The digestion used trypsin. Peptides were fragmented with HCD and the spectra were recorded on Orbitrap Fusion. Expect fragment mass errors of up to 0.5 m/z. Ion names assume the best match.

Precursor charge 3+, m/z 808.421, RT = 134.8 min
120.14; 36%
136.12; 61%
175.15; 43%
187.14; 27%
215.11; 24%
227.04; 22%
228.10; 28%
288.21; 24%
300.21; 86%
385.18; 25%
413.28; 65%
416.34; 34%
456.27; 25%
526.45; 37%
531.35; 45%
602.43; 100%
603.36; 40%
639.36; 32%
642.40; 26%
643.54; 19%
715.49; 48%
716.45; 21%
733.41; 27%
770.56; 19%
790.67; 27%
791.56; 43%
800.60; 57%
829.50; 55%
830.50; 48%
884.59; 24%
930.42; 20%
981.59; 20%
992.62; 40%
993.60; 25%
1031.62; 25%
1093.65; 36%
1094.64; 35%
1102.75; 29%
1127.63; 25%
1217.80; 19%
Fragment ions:
immonium F	120.14
immonium Y	136.12
y1	175.15
b2	187.14
y2	288.21
b3	300.21
b4	413.28
y3	416.34
b5	526.45
y4	531.35
y5	602.43
y5 iso1	603.36
b6	639.36
y6	715.49
y7	829.50
b9	981.59
y8	992.62
y8 iso1	993.60
y9	1093.65
ID: ADILLLDNIDSFTYNLADQLR
Confidence: 99%
PTMs: none; Elemental formula: C108H171N27O36; Calculated mass: 2422.2380 Da; Share of listed intensity explained: 59%; Bonds covered: 15 of 20; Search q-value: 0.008; Residues the ladder does not order: A1-D2, D7-I9, D10-F12